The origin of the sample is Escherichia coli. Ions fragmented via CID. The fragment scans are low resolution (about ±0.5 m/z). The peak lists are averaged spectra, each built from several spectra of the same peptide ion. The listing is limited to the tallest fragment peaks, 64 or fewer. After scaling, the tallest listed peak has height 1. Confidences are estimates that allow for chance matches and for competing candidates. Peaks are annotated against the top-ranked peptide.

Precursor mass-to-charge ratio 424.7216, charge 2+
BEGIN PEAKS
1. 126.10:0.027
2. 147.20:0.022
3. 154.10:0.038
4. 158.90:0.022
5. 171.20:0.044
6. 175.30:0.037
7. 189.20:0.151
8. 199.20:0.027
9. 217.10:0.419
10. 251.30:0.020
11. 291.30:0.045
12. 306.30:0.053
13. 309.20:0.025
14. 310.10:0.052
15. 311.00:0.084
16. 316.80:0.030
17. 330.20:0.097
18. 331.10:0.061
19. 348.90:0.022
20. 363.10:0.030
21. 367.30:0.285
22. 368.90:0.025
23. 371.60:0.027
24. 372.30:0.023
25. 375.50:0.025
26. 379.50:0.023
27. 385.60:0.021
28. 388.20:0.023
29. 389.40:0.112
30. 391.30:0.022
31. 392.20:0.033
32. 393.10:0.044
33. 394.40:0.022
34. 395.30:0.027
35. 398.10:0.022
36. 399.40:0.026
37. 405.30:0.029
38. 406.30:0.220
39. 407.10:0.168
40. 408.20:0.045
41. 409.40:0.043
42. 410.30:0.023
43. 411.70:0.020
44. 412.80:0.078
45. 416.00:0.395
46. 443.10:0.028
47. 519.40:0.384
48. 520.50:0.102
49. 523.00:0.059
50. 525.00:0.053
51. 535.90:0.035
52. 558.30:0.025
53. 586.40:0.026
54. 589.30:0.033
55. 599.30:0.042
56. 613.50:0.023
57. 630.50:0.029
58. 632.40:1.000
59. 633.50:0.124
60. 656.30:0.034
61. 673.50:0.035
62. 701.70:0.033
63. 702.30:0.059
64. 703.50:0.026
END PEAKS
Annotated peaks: {"147.20": "y_1", "189.20": "a_2", "199.20": "b_2-H2O", "217.10": "b_2", "291.30": "y_3", "330.20": "b_3", "388.20": "y_4-H2O", "406.30": "y_4", "416.00": "precursor-H2O++", "519.40": "y_5", "520.50": "y_5 isotope", "558.30": "b_5", "632.40": "y_6", "633.50": "y_6 isotope", "702.30": "b_7"}
Best candidate: SEIIDGSK
How sure: 98%
Formula: C35H61N9O15
Calculated mass: 847.4287 Da
Protein: Phosphoribosylformylglycinamidine cyclo-ligase (purM, P08178)
Residues: 167-174
Stretches of unproven order: S1-E2, G6-S7